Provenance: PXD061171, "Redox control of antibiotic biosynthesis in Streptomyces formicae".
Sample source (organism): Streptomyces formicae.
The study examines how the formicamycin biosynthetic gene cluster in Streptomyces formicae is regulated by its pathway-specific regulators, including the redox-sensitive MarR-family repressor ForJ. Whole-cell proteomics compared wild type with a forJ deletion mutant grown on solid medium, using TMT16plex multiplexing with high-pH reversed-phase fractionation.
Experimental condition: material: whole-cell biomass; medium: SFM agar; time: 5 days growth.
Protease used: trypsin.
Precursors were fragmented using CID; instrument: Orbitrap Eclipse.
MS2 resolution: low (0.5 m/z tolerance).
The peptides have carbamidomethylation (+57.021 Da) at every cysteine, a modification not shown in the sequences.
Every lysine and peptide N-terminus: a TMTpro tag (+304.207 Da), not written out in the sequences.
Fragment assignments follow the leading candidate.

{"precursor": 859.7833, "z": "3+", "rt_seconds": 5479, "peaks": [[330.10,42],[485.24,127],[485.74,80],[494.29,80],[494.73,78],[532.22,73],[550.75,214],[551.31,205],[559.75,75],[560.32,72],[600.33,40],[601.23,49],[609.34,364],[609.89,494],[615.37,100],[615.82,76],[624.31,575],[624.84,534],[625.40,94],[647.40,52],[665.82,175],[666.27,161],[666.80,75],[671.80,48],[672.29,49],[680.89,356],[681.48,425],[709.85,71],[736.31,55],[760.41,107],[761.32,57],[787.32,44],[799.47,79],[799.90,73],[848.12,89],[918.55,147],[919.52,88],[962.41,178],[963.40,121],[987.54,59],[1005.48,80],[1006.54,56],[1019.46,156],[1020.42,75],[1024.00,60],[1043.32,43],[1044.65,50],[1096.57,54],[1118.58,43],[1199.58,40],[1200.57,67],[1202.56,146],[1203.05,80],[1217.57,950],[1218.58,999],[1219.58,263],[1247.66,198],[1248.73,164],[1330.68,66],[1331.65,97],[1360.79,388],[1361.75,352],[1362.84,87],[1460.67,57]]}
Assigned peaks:
532.22 → y4
736.31 → y6 +GF
962.41 → y8 +PE
1019.46 → y9 +G
1217.57 → y11 +PT
609.34 → y11(2+)
1330.68 → y12 +L
665.82 → y12(2+)
647.40 → b3 +VDQ
760.41 → b4 +L
918.55 → b6 +GT
1005.48 → b7 +S
1118.58 → b8 +L
1247.66 → b9 +E
624.31 → b9(2+)
1360.79 → b10 +L
680.89 → b10(2+)
1202.56 → b20(2+)
1199.58 → y11-H2O
1200.57 → y11-NH3
600.33 → y11-H2O(2+)
987.54 → b7-H2O
848.12 → b14-H2O(2+)
761.32 → b4 M+1
919.52 → b6 M+1
963.40 → y8 M+1
1006.54 → b7 M+1
1020.42 → y9 M+1
1248.73 → b9 M+1
1361.75 → b10 M+1
Proposed peptide: VDQLGTSLELPTGPEGFDEIR
Est. probability: 0.99
Modified residues: only the fixed ones
Molecular formula: C107[13C]7H182N26[15N]2O39
Monoisotopic mass: 2576.3295 Da
Explained intensity: 51%
Cleavages seen: 12 of 20
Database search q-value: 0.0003
Protein match: ATPase dynein-related AAA domain-containing protein (KY5_4894, A0A291QE66)
Residues whose order the peaks leave open: V1-Q3, G5-T6, P11-T12, P14-E15, G16-F17, D18-I20